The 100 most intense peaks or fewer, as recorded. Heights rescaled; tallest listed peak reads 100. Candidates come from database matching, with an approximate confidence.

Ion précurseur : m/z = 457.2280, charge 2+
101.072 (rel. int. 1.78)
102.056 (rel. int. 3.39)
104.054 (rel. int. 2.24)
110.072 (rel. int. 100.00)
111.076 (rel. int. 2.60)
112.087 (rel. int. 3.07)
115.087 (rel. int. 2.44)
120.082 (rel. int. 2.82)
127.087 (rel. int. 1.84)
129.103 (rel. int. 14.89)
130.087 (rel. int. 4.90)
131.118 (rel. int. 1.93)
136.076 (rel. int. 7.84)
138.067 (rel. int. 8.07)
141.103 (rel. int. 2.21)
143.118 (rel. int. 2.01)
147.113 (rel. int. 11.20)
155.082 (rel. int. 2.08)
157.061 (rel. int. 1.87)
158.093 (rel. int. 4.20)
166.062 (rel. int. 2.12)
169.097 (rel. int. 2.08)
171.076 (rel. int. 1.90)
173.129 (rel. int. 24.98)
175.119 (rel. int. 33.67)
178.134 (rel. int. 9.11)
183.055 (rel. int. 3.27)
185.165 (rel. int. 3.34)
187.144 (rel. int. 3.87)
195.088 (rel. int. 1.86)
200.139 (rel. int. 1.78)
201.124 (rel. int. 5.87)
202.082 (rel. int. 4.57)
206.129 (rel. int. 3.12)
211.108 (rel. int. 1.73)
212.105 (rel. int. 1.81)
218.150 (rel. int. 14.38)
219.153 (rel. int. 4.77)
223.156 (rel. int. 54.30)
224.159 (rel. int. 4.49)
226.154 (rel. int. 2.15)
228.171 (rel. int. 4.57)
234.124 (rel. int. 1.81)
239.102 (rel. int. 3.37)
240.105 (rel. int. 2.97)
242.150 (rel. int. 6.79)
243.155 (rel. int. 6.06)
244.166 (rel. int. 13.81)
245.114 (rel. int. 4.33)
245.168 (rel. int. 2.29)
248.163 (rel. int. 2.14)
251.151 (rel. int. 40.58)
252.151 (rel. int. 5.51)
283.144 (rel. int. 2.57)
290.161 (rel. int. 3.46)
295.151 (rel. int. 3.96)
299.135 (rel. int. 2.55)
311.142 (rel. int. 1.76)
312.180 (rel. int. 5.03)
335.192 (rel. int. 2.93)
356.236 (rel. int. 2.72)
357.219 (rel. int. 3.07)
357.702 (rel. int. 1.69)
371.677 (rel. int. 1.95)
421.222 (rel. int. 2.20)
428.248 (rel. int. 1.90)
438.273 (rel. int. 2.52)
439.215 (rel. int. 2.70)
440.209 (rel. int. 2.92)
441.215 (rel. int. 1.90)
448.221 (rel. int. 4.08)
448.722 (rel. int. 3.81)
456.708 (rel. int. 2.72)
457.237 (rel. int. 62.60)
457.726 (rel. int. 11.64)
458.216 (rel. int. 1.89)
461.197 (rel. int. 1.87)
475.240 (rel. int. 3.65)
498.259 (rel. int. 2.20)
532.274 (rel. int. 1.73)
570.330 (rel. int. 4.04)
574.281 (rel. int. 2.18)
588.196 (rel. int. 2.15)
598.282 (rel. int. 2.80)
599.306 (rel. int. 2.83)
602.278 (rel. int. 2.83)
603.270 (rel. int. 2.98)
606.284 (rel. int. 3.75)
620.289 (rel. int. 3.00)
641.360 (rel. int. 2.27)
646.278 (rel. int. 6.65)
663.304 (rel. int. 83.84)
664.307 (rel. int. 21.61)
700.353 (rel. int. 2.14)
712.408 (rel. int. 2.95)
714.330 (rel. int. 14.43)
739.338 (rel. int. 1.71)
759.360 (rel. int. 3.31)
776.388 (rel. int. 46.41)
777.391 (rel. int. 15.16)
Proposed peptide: HLGMYHR, high
Precursor mass error: +2.9 ppm; Intensity explained: 57%; Backbone bonds with an ion: 6 of 6; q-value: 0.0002; Source protein: 2-oxoglutarate dehydrogenase complex component E1 (OGDH, Q02218); Protein positions: 350-356; Taxon: Homo sapiens; Order taken from the database: none
Explained peaks:
| m/z | ion |
|---|---|
| 104.05 | imm. M |
| 110.07 | imm. H |
| 111.08 | imm. H isotope |
| 112.09 | imm. R-NH3 |
| 136.08 | imm. Y |
| 158.09 | y1-NH3 |
| 175.12 | y1 |
| 211.11 | b4-H2O++ |
| 223.16 | a2 |
| 224.16 | a2 isotope |
| 251.15 | b2 |
| 252.15 | b2 isotope |
| 290.16 | b3-H2O |
| 295.15 | y2-NH3 |
| 312.18 | y2 |
| 439.22 | b4 |
| 448.22 | prec-H2O++ |
| 448.72 | prec-H2O++ isotope |
| 475.24 | y3 |
| 574.28 | a5 |
| 602.28 | b5 |
| 606.28 | y4 |
| 646.28 | y5-NH3 |
| 663.30 | y5 |
| 664.31 | y5 isotope |
| 739.34 | b6 |
| 759.36 | y6-NH3 |
| 776.39 | y6 |
| 777.39 | y6 isotope |

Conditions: This one is from Homo sapiens. Sample details: run type: pooled QC; method: Q Exactive HF-X, label-free data-dependent acquisition, unfractionated. Digestion enzyme: trypsin. Which fragmentation method? HCD.